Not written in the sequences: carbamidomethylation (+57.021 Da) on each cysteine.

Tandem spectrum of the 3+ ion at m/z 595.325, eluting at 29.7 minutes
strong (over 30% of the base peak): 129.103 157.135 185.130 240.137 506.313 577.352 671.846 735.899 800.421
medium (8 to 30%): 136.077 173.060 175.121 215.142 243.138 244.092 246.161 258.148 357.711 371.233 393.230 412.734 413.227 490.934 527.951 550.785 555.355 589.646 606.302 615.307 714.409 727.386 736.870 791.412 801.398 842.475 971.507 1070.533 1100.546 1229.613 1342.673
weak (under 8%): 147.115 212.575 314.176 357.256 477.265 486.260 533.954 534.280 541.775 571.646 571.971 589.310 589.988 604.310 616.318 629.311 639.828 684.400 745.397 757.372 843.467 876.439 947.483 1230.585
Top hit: AIEKLEEEQHALFAR (0.99)
Modifications: none
Elemental formula: C79H126N22O25
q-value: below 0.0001
Protein: Isoform 4 of Inhibitor of nuclear factor kappa-B kinase-interacting protein (IKBIP, Q70UQ0-4)
Protein positions: 237-251
Protein's organism: Homo sapiens
Precursor neutral mass: 1782.953 Da
Order taken from the database: none
Ion assignments: a2 = 157.135, y1 = 175.121, b2 = 185.130, internal-IE-CO = 215.142, internal-EK-H2O = 240.137, internal-IE = 243.138, y2 = 246.161, internal-EK = 258.148, b3 = 314.176, y6 2+ = 357.711, internal-IEK = 371.233, y3 = 393.230, y7-NH3 2+ = 413.227, y8-H2O 2+ = 477.265, y8 2+ = 486.260, y12 3+ = 490.934, y4 = 506.313, y9-H2O 2+ = 541.775, y9 2+ = 550.785, b5 = 555.355, y14 3+ = 571.646, y5 = 577.352, prec-H2O 3+ = 589.310, prec-NH3 3+ = 589.646, b10 2+ = 604.310, y10-H2O 2+ = 606.302, y10 2+ = 615.307, b11 2+ = 639.828, y11 2+ = 671.846, b6 = 684.400, y6 = 714.409, y12-NH3 2+ = 727.386, y12 2+ = 735.899, y13-H2O 2+ = 791.412, y13 2+ = 800.421, y7 = 842.475, y8 = 971.507, b9 = 1070.533, y9 = 1100.546, y10 = 1229.613, y11 = 1342.673

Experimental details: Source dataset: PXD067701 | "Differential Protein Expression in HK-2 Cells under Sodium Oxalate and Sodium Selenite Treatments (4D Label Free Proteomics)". The sample under study is from Homo sapiens. Human proximal tubular HK-2 cells were exposed to sodium oxalate (with sodium selenite also studied) to investigate oxalate-induced injury and ferroptosis by label-free proteomics. These runs hold untreated HK-2 cells and sodium oxalate-treated cells, three replicates each. Sample details: strain: HK-2; material: cells. Protease used: trypsin. How were the spectra acquired? On Q Exactive, using HCD.